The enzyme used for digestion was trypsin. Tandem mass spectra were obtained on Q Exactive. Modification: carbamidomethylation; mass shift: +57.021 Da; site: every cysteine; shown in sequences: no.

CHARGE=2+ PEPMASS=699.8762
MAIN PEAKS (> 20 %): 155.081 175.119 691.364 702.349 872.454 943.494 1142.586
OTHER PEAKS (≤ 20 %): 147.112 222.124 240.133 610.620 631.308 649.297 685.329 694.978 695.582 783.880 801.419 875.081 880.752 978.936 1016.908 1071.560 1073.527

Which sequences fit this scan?
- KQAQAAVAEQAQR (99%)

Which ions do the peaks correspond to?
175.119: y1, 631.308: y5, 702.349: y6, 801.419: y7, 872.454: y8, 943.494: y9, 1071.560: y10, 1142.586: y11, 685.329: y6-NH3, 240.133: b2-NH3, 691.364: prec-NH3++

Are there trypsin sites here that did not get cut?
Cleavage did not occur after K1; the total is 1.